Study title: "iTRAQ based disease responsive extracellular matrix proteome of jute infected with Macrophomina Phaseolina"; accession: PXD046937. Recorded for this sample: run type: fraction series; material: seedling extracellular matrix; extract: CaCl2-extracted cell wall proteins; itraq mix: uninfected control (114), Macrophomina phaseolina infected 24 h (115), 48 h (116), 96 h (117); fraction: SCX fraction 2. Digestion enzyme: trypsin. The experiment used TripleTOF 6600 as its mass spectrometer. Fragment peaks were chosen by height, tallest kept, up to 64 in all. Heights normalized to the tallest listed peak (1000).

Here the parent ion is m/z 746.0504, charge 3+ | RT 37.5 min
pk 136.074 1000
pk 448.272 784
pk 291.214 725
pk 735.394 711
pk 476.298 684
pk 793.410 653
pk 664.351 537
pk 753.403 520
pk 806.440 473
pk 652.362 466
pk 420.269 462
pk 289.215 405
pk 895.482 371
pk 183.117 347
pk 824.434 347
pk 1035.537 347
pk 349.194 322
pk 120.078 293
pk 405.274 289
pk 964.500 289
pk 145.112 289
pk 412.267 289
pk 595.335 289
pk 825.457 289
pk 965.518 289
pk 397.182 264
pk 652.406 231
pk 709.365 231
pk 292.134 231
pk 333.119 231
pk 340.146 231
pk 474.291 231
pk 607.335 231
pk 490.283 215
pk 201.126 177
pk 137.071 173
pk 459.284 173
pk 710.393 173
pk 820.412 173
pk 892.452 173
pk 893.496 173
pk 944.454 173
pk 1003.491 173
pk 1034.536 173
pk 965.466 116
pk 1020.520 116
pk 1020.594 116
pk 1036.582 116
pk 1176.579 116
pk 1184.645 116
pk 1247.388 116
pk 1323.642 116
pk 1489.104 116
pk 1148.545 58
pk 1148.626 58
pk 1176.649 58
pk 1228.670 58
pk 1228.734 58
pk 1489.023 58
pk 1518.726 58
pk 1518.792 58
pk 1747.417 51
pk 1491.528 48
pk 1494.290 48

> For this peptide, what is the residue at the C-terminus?
K (lysine).

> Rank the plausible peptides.
(itraq4)-GFVFGTAASAYQVEGMANK(itraq4)
Certainty: 0.99

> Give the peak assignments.
| m/z | ion |
|---|---|
| 291.214 | y1 |
| 476.298 | y3 |
| 607.335 | y4 |
| 664.351 | y5 |
| 793.410 | y6 |
| 892.452 | y7 |
| 1020.520 | y8 |
| 349.194 | b2 |
| 448.272 | b3 |
| 595.335 | b4 |
| 652.362 | b5 |
| 753.403 | b6 |
| 824.434 | b7 |
| 895.482 | b8 |
| 1003.491 | y8-NH3 |
| 1323.642 | y11-H2O |
| 735.394 | b6-H2O |
| 806.440 | b7-H2O |
| 964.500 | b9-H2O |
| 1035.537 | b10-H2O |
| 420.269 | a3 |
| 120.078 | imm F |
| 136.074 | imm Y |

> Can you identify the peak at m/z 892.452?
That's y7 at m/z 892.452, in other words the last 7 residues (VEGMANK), charge 1+.

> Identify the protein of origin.
Glycoside hydrolase, family 1 (COLO4_15697, A0A1R3JLP0), residues 21 to 39 (not unique: other genes encoding it, 1).

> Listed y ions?
y1, y3, y4, y5, y6, y7 and y8.